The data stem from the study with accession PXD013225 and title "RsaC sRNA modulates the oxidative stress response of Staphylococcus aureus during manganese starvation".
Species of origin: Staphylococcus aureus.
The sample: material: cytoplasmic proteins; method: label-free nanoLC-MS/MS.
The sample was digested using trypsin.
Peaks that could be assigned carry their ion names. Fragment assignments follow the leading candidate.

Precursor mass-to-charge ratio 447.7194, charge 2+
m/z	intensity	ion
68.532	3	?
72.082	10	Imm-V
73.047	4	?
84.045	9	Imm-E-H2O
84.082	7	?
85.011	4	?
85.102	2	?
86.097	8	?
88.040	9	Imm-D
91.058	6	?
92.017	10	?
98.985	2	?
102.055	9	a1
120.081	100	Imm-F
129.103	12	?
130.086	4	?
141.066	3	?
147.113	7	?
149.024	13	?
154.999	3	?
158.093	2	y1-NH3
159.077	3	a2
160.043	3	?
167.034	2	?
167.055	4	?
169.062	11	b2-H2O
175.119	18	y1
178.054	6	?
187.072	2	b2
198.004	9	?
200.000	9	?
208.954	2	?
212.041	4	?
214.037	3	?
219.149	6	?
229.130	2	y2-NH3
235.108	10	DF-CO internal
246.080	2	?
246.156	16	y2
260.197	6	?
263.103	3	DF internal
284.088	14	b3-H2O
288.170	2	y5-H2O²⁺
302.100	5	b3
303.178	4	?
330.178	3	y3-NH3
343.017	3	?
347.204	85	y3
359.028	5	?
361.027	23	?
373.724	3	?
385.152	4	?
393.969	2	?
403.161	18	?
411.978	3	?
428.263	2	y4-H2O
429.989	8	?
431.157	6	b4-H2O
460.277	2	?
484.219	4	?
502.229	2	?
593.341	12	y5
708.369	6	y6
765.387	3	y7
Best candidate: EGDFVTAR, very strong, 99%
Chemical formula: C38H59N11O14
Theoretical neutral mass: 893.4243 Da
Precursor error: -0.1 ppm
Matched intensity: 60%
Residues whose order the peaks leave open: F4-V5